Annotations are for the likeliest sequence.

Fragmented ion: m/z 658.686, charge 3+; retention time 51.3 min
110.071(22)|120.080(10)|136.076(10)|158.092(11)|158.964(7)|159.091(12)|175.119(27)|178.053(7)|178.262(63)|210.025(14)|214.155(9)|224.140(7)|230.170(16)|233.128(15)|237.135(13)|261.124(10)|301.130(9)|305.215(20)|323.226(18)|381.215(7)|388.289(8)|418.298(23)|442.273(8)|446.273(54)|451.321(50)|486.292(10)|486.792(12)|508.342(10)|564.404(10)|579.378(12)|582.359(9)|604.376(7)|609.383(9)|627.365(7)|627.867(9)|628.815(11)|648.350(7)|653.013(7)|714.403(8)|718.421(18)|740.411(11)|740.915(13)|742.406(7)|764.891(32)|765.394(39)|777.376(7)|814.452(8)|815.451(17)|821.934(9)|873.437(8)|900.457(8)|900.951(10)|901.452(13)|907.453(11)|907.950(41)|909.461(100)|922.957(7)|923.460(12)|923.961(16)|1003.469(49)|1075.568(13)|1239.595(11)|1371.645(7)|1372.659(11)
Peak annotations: 175.119 [y1+]; 446.273 [y4+]; 777.376 [y7+]; 1003.469 [y9+]; 628.815 [y11++]; 418.298 [b1+]; 604.376 [b2+]; 718.421 [b3+]; 486.292 [b5++]; 764.891 [b10++]; 900.457 [b13++]; 158.092 [y1-NH3+]; 1239.595 [y11-NH3+]; 653.013 [precursor-NH3+++]; 159.091 [imm W]; 305.215 [tag ion]; 486.792 [b5++ isotope]; 765.394 [b10++ isotope]; 900.951 [b13++ isotope]; 901.452 [b13++ 2nd isotope]
Suggested sequence: (+304.21)-LWNPRPESEDLTGR
Estimated probability: 0.99
Molecular formula: C80[13C]7H137N23[15N]2O27
Calculated monoisotopic mass: 1973.0291 Da
Matched intensity: 36%
Protein's organism: Mus musculus
Neutral mass: 1973.036 Da
Order not shown by the fragments: P4-R5, P6-E7, S8-D10, L11-G13

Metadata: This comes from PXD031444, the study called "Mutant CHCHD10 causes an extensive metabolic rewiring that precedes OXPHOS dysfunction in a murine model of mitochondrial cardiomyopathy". Source organism: Mus musculus. Conditions of this sample: material: heart. The protease here was trypsin. The peptide ions were fragmented by HCD; the mass spectrometer was Orbitrap Fusion Lumos.